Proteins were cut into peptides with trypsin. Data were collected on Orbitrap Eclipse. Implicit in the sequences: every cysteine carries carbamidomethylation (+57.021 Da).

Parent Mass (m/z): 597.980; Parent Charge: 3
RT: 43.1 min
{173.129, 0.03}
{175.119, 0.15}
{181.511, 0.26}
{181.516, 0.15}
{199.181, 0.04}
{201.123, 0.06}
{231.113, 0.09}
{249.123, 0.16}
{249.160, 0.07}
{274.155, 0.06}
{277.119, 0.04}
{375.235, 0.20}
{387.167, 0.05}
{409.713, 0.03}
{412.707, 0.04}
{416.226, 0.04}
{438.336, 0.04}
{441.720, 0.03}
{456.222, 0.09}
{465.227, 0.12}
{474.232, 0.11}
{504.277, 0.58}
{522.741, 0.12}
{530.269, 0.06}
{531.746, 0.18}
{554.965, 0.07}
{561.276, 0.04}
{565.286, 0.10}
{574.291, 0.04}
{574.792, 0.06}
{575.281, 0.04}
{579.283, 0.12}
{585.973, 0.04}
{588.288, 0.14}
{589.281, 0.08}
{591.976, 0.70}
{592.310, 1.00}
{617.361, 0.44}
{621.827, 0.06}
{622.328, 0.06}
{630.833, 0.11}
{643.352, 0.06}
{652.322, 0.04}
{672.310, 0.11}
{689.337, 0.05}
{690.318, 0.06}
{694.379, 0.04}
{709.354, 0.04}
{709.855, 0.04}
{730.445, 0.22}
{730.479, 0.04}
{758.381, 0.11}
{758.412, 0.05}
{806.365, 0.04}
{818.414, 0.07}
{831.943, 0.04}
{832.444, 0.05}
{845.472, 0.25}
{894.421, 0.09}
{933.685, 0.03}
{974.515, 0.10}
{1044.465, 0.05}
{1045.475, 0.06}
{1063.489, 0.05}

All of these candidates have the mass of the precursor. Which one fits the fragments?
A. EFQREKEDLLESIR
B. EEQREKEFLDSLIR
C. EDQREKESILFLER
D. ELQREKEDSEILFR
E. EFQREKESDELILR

A.

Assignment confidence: confident, 99%
Marked peaks: 592.310 parent-17^3 | 591.976 parent-18^3 | 504.277 y4 | 617.361 y5 | 845.472 y7 | 730.445 y6 | 375.235 y3 | 531.746 b8^2 | 249.123 a2 | 175.119 y1 | 588.288 b9^2 | 522.741 b8-18^2 | 465.227 b7-18^2 | 579.283 b9-18^2 | 474.232 b7^2 | 672.310 b5-18 | 974.515 y8 | 554.965 y13^3 | 818.414 b6 | 201.123 int(SI) | 690.318 b5 | 758.412 y12^2 | 387.167 b3-18 | 832.444 y13^2 isotope | 1044.465 b8-18 | 694.379 y11^2 | 831.943 y13^2 | 277.119 b2 | 709.855 b11^2 isotope | 709.354 b11^2 | 561.276 b4 | 409.713 b6^2 | 173.129 int(SI-28)